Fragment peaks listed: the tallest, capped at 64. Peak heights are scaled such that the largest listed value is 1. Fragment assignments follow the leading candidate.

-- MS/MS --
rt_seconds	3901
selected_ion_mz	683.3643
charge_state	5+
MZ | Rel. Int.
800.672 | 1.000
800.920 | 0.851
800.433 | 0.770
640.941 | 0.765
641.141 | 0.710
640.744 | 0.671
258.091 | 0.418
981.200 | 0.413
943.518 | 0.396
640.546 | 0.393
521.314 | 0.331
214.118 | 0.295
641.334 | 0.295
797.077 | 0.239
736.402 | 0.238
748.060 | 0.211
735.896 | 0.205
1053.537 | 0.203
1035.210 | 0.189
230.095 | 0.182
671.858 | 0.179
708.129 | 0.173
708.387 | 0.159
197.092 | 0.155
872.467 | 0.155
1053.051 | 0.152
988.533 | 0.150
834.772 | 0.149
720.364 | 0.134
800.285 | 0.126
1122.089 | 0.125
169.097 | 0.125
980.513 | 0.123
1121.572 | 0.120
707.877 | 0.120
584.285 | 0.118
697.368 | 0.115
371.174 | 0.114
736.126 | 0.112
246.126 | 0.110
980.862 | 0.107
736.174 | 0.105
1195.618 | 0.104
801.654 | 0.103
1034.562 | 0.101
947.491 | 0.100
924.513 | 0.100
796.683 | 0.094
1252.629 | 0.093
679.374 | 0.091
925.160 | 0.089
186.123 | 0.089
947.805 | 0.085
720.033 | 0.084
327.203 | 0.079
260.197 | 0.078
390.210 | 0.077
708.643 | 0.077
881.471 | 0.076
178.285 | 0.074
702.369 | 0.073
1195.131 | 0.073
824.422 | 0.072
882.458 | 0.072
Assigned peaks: 260.197 y2, 521.314 y9^2, 671.858 y12^2, 735.896 y13^2, 881.471 y15^2, 988.533 y17^2, 1053.051 y18^2, 702.369 y18^3, 1121.572 y19^2, 748.060 y19^3, 1195.131 y20^2, 797.077 y20^3, 834.772 y21^3, 872.467 y22^3, 924.513 y24^3, 943.518 y25^3, 981.200 y26^3, 1034.562 y27^3, 214.118 b2, 584.285 b5, 197.092 b2-17, 186.123 a2, 327.203 internal IGGV, 371.174 internal PC(+57.02)I, 736.402 y13^2 iso1
Putative peptide: VNPC(+57.02)IGGVILFHETLYQKADDGRPFPQVIK selected as M+1 (90%)
PTMs: carbamidomethylation on C4; Formula: C156H243N41O43S; Explained intensity: 32%; Bonds covered: 16 of 29; Measured neutral mass: 3411.785 Da (M+1 peak); Residues the ladder does not order: V1-N2, G7-V8, T14-L15, Y16-Q17, A19-D21, G22-V28, I29-K30

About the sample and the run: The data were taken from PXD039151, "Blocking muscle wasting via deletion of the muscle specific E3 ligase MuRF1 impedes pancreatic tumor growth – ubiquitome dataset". Taxonomy: Mus musculus. Sample details: material: tibialis anterior muscle (pooled); extract: diGly (K-ε-GG) ubiquitin remnant peptide enrichment. Cleavage enzyme: trypsin. The instrument was Orbitrap Fusion Lumos, and the fragmentation method was HCD.